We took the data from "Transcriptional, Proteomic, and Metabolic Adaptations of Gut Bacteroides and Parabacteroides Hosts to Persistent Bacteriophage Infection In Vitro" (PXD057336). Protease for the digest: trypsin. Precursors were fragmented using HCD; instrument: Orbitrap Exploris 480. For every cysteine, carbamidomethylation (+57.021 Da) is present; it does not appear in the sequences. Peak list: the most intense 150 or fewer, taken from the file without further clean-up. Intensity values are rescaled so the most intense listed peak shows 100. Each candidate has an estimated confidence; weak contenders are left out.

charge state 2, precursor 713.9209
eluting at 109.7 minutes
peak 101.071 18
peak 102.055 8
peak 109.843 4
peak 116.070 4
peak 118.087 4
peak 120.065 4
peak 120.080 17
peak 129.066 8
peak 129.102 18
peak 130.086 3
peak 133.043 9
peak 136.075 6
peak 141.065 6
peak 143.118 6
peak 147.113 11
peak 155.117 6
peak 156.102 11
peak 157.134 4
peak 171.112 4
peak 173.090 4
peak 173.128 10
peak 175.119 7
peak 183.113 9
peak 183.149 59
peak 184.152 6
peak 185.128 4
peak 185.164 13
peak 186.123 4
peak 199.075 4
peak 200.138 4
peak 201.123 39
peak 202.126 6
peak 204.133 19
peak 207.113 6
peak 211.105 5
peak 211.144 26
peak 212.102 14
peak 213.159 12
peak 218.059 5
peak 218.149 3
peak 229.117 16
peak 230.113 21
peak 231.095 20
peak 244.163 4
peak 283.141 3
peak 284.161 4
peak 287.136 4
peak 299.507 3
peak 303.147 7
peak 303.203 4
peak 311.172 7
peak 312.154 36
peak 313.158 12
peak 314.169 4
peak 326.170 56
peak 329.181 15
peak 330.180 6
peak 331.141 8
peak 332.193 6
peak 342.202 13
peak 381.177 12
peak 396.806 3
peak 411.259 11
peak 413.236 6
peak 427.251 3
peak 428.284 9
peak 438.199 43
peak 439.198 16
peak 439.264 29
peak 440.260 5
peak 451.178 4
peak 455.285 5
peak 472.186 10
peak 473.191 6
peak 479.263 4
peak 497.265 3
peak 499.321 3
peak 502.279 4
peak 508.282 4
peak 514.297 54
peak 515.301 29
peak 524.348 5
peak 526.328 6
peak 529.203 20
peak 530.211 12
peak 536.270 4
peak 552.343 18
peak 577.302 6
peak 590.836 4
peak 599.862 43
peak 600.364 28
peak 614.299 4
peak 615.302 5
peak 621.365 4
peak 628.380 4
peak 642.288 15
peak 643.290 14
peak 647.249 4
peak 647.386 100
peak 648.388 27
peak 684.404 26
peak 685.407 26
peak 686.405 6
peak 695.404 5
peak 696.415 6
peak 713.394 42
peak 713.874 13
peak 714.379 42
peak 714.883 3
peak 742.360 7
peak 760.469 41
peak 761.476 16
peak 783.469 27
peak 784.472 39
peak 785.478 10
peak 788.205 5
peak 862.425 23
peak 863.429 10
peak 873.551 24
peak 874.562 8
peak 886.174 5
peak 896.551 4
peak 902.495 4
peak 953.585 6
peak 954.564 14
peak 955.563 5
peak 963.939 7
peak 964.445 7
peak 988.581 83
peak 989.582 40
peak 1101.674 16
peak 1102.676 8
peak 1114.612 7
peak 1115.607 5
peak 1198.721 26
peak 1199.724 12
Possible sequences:
  EVPIDIIPLYVR (high)
Mods: none; Chemical formula: C68H111N15O18; Theoretical neutral mass: 1425.8232 Da; Bonds covered: 7 of 11; Neutral mass: 1425.827 Da; Stretches of unproven order: E1-V2, P8-V11
Labelled peaks: {"175.119": "y1", "647.386": "y5", "760.469": "y6", "873.551": "y7", "988.581": "y8", "1101.674": "y9", "1198.721": "y10", "599.862": "y10(2+)", "229.117": "b2", "326.170": "b3", "211.105": "b2-18", "536.270": "b5-18", "102.055": "a1", "201.123": "a2", "342.202": "int. IDI", "455.285": "int. IDII", "136.075": "Y immonium", "202.126": "a2 13C", "600.364": "y10(2+) 13C", "648.388": "y5 13C", "761.476": "y6 13C", "874.562": "y7 13C", "989.582": "y8 13C", "1102.676": "y9 13C", "1199.724": "y10 13C"}